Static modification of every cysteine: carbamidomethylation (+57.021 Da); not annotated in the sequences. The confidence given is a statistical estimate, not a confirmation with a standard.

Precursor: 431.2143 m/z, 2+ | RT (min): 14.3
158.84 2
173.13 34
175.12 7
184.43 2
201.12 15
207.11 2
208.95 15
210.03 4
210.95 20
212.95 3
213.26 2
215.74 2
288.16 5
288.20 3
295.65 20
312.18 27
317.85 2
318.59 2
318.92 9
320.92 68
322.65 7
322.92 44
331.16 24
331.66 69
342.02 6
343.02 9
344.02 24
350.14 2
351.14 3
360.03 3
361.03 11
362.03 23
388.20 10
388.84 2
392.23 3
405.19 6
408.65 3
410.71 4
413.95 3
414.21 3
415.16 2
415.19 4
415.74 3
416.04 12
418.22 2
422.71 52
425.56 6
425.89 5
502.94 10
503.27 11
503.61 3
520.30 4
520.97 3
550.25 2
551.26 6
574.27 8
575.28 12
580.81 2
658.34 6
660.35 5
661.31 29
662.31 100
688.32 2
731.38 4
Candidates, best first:
* SLSFDHR (confidence 0.65)
* another sequence or form (confidence 0.35)
Peaks accounted for: 173.13 is a2 | 175.12 is y1 | 201.12 is b2 | 288.16 is b3 | 312.18 is y2 | 331.16 is y5++ | 550.25 is b5 | 574.27 is y4 | 661.31 is y5

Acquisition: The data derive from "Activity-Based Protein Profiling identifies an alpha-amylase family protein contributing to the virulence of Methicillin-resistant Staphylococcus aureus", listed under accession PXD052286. The biological material was derived from Staphylococcus aureus. Live cells labelled with biotinylated probes (2 µM) or DMSO, lysed in RIPA, streptavidin enrichment, on-bead trypsin digestion, C18 cleanup; nanoLC C18 60 min gradient, Orbitrap Exploris 480 DDA Top20; Proteome Discoverer 2.5. Conditions of this sample: strain: USA300 JE2; material: cells; medium: tryptic soy agar with 100 mM MgCl2; time: 24 h growth; extract: streptavidin enrichment of probe-labelled proteins. Proteolytic enzyme: trypsin. Fragmentation: CID.